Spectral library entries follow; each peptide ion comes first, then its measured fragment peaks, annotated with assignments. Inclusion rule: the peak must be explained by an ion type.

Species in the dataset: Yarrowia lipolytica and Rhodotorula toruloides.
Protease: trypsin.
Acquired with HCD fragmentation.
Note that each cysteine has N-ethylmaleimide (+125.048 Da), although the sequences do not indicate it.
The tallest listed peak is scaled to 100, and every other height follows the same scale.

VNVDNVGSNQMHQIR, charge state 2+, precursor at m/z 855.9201
```
175.119 = 12% y1
186.123 = 8% a2
197.092 = 6% b2-NH3
214.118 = 34% b2
269.107 = 6% internal-MH
288.203 = 9% y2
313.187 = 8% b3
329.146 = 10% internal-NVD
411.188 = 4% b4-NH3
416.262 = 15% y3
428.215 = 7% b4
443.190 = 4% internal-NVDN
525.230 = 10% b5-NH3
535.763 = 5% y9^2
542.258 = 12% b5
553.321 = 18% y4
585.297 = 5% y10^2
624.299 = 7% b6-NH3
633.800 = 3% y11-NH3^2
641.325 = 9% b6
642.317 = 13% y11^2
684.359 = 9% y5
699.831 = 12% y12^2
740.849 = 4% y13-NH3^2
749.364 = 14% y13^2
797.872 = 6% y14-NH3^2
806.389 = 6% y14^2
812.415 = 8% y6
846.917 = 9% p-H2O^2
847.408 = 30% p-NH3^2
926.463 = 10% y7
1013.495 = 16% y8
1052.504 = 4% y9-H2O
1053.482 = 8% y9-NH3
1070.514 = 100% y9
1169.581 = 21% y10
1283.625 = 18% y11
1295.573 = 4% b12
1381.629 = 5% y12-NH3
1398.648 = 24% y12
1423.639 = 5% b13
1497.723 = 6% y13
1536.715 = 4% b14
```
Reliability: 99%

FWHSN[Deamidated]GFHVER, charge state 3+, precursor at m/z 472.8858
```
110.070 = 60% immonium H
120.080 = 35% immonium F
159.091 = 14% immonium W
175.118 = 14% y1
197.101 = 3% internal-HS-CO
225.097 = 19% internal-HS
270.647 = 30% y4^2
304.160 = 11% y2
306.159 = 31% a2
322.113 = 3% internal-HSN[Deamidated]-H2O
324.144 = 14% internal-WH
334.153 = 12% b2
340.125 = 8% internal-HSN[Deamidated]
342.157 = 5% internal-GFH
344.184 = 3% y5^2
361.836 = 66% y9^3
372.692 = 22% y6^2
403.229 = 28% y3
423.863 = 25% y10^3
430.207 = 15% y7^2
464.716 = 9% y8-H2O^2
466.885 = 6% p-H2O^3
471.213 = 11% b3
526.206 = 4% internal-WHSN[Deamidated]
533.246 = 39% y9-H2O^2
540.288 = 18% y4
542.252 = 100% y9^2
673.272 = 3% b5
730.294 = 3% b6
744.381 = 24% y6
841.392 = 3% y7-H2O
859.403 = 27% y7
877.364 = 3% b7
928.427 = 6% y8-H2O
946.439 = 33% y8
```
Reliability: 99%

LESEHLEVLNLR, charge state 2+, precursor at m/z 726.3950
```
110.070 = 20% immonium H
175.117 = 13% y1
215.138 = 18% a2
243.133 = 27% b2
251.150 = 5% internal-HL
267.106 = 5% internal-EH
271.174 = 4% y2-NH3
312.153 = 5% b3-H2O
330.164 = 9% b3
354.140 = 11% internal-SEH
372.226 = 4% y6^2
380.195 = 8% internal-EHL
402.245 = 15% y3
459.205 = 5% b4
467.226 = 6% internal-SEHL
497.294 = 81% y8^2
515.329 = 23% y4
552.807 = 6% y9-H2O^2
561.815 = 10% y9^2
568.273 = 18% a5
578.256 = 5% b5-H2O
596.266 = 37% b5
605.332 = 83% y10^2
614.398 = 33% y5
660.851 = 12% y11-H2O^2
669.853 = 21% y11^2
681.356 = 7% a6
709.350 = 33% b6
717.391 = 27% p-H2O^2
743.440 = 85% y6
838.395 = 19% b7
856.524 = 100% y7
937.460 = 17% b8
993.583 = 49% y8
1050.549 = 7% b9
1122.617 = 12% y9
1209.659 = 33% y10
```
Reliability: 99%

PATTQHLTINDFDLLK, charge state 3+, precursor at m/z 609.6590
```
110.071 = 29% immonium H
120.080 = 11% immonium F
129.102 = 15% y1-H2O
130.086 = 14% y1-NH3
141.102 = 41% a2
147.112 = 30% y1
169.097 = 35% b2
215.138 = 7% internal-LT
260.197 = 15% y2
270.144 = 8% b3
318.659 = 68% b6^2
366.192 = 8% b7-H2O^2
373.280 = 16% y3
375.201 = 37% b7^2
416.719 = 35% b8-H2O^2
425.725 = 33% b8^2
473.257 = 7% b9-H2O^2
499.252 = 14% b5
596.803 = 26% b11^2
603.657 = 73% p-H2O^3
635.378 = 17% y5
636.311 = 45% b6
664.867 = 18% y11^2
718.844 = 11% b13-H2O^2
719.336 = 8% b13-NH3^2
719.887 = 6% y12-H2O^2
727.851 = 65% b13^2
749.394 = 10% b7
750.405 = 15% y6
779.416 = 14% y13^2
784.385 = 7% b14^2
820.936 = 12% y14-H2O^2
829.942 = 96% y14^2
832.431 = 10% b8-H2O
850.447 = 12% b8
856.455 = 24% y15-H2O^2
864.448 = 59% y7
865.460 = 100% y15^2
977.531 = 47% y8
1078.579 = 98% y9
1191.665 = 32% y10
1328.721 = 11% y11
```
Reliability: 99%

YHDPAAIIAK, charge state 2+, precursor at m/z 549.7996
```
110.070 = 30% immonium H
129.101 = 23% y1-H2O
130.085 = 6% y1-NH3
136.074 = 12% immonium Y
147.111 = 27% y1
218.148 = 26% y2
240.133 = 8% internal-PAA
253.092 = 17% internal-HD
273.133 = 24% a2
301.128 = 100% b2
331.232 = 11% y3
353.216 = 9% internal-PAAI
355.159 = 7% internal-DPAA
416.155 = 56% b3
466.300 = 8% internal-PAAII
468.265 = 67% y9^2
655.282 = 12% b6
683.444 = 84% y7
768.367 = 26% b7
798.471 = 84% y8
881.456 = 12% b8
952.489 = 8% b9
```
Reliability: 99%